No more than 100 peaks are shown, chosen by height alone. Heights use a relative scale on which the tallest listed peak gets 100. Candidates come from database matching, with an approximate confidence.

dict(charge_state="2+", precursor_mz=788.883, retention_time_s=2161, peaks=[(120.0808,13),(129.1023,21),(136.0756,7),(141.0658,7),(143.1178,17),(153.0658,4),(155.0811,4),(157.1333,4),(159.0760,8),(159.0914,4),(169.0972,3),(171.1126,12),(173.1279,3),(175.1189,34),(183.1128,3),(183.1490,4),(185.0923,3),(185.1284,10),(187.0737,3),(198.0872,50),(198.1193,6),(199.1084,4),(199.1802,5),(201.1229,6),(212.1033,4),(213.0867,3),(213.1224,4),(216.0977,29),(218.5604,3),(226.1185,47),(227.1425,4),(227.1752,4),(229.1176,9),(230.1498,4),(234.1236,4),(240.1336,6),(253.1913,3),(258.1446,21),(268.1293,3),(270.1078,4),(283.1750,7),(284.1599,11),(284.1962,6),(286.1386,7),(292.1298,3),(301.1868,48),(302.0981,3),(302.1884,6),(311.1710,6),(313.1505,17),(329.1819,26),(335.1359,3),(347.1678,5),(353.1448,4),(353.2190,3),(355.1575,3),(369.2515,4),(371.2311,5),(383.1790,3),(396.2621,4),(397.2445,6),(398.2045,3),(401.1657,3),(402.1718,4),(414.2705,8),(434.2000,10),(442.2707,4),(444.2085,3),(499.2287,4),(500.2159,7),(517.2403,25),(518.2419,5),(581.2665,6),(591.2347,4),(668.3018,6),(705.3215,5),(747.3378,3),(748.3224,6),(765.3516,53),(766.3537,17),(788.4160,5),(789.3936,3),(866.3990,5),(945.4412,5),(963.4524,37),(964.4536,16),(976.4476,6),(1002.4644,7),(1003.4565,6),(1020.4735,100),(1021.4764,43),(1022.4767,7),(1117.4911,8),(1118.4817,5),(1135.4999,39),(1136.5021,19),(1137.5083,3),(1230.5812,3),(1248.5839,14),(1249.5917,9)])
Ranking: {"ASGLLDGPTPSFSGDR": "99%"}
Share of listed intensity explained: 70%
Bonds covered: 13 of 15
Annotation: 120.08 is imm. F, 141.07 is b2-H2O, 143.12 is int(GL-CO), 155.08 is int(GP), 159.08 is b2, 171.11 is int(GL), 175.12 is y1, 185.09 is int(PS), 198.09 is b3-H2O, 199.11 is int(PT), 199.18 is int(LL-CO), 201.12 is int(LD-CO), 216.10 is b3, 227.18 is int(LL), 229.12 is int(LD), 240.13 is int(SGL-H2O), 258.14 is int(SGL), 270.11 is int(DGP), 284.20 is int(GLL), 286.14 is int(LDG), 292.13 is int(FSG), 301.19 is a4, 302.19 is a4 isotope, 311.17 is b4-H2O, 329.18 is b4, 347.17 is y3, 371.23 is int(SGLL), 434.20 is y4, 581.27 is y5, 668.30 is y6, 747.34 is y7-H2O, 748.32 is y7-NH3, 765.35 is y7, 766.35 is y7 isotope, 866.40 is y8, 945.44 is y9-H2O, 963.45 is y9, 964.45 is y9 isotope, 1002.46 is y10-H2O, 1020.47 is y10, 1021.48 is y10 isotope, 1022.48 is y10 2nd isotope, 1117.49 is y11-H2O, 1135.50 is y11, 1136.50 is y11 isotope, 1137.51 is y11 2nd isotope, 1248.58 is y12, 1249.59 is y12 isotope

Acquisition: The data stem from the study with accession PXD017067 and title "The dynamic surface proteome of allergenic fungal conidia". The study profiles surface-exposed and secreted proteins of allergenic fungal conidia by trypsin shaving, comparing the Aspergillus fumigatus surface proteome across growth temperatures and germination stages, and extends the comparison to Alternaria alternata, Penicillium rubens and Cladosporium herbarum. Experimental condition: organism: Alternaria alternata; material: resting conidia. Proteins were proteolysed with trypsin. Measurements were performed with Q Exactive as the instrument.